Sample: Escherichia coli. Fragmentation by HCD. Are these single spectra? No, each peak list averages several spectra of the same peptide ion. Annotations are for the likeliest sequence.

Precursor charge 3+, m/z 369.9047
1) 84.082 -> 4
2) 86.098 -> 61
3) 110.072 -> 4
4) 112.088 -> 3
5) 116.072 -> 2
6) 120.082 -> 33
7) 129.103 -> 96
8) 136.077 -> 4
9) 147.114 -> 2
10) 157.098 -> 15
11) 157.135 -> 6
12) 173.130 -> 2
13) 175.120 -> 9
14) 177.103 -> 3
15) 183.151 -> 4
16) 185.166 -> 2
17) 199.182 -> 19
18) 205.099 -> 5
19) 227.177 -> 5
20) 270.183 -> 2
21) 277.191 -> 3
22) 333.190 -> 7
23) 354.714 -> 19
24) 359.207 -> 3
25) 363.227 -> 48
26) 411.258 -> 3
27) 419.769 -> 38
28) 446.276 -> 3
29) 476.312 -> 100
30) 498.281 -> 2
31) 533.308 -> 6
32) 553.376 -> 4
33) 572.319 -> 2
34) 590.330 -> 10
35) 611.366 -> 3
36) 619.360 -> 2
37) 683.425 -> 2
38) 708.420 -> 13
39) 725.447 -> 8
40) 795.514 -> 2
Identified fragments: y1 +R 175.120, y3 +SP 359.207, y6 +PLR 725.447, y6 2+ 363.227, y7 2+ +L 419.769, y8 2+ +I 476.312, b2 +GV 157.098, b3 +I 270.183, y4-NH3 498.281, y5-NH3 611.366, y6-NH3 708.420, y6-NH3 2+ 354.714, y7-NH3 2+ 411.258, a2 129.103, int. IL-CO 199.182, int. IL 227.177, imm L/I 86.098, imm R-NH3 112.088
Candidate sequences: {"GVILPLRSPR": "firm"}
PTMs: none
Formula: C50H90N16O12
Intensity explained: 80%
Bonds covered: 5 of 9
Protein match: Ferrochelatase (hemH, P23871)
Protein positions: 51-60